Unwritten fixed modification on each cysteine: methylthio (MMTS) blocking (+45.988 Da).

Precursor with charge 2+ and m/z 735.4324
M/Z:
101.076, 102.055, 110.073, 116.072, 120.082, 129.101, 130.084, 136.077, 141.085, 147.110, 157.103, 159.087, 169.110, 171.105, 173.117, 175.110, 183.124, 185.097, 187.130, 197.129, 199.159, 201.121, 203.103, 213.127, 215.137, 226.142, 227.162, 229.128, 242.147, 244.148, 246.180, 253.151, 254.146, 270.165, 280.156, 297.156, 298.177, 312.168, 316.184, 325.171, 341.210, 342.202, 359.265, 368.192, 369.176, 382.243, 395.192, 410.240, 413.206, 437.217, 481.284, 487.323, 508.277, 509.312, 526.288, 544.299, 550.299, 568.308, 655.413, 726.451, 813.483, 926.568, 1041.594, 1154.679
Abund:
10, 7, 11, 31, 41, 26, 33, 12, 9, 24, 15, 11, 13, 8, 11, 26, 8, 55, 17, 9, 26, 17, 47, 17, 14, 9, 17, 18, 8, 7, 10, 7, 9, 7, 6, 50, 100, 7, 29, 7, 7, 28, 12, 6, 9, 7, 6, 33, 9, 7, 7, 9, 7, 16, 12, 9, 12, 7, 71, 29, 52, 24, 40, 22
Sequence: TTILDLSAPAQLVK
Chance of being right: 0.99
Other possibilities: none
Calculated mass: 1468.8501 Da
Precursor error: +0.1 ppm
Explained intensity: 58%
Precursor neutral mass: 1468.850 Da
Annotated peaks: {"246.18": "y2 +VK", "359.27": "y3 +L", "487.32": "y4 +Q", "655.41": "y6 +PA", "726.45": "y7 +A", "813.48": "y8 +S", "926.57": "y9 +L", "1041.59": "y10 +D", "1154.68": "y11 +L", "203.10": "b2 +TT", "316.18": "b3 +I", "544.30": "b5 +LD", "129.10": "y1-H2O", "130.08": "y1-NH3", "298.18": "b3-H2O", "526.29": "b5-H2O", "175.11": "a2", "197.13": "internal TI-H2O", "215.14": "internal TI", "297.16": "internal PAQ", "342.20": "internal ILD", "368.19": "internal APAQ", "410.24": "internal PAQL", "509.31": "internal PAQLV"}

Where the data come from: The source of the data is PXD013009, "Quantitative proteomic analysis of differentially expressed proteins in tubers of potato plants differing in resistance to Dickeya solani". The sample comes from Solanum tuberosum. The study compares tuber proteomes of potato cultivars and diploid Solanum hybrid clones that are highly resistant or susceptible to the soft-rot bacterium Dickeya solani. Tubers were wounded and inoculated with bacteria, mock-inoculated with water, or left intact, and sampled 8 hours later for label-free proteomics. Experimental condition: material: tuber tissue. Digested with trypsin. Tandem mass spectra were obtained on Q Exactive.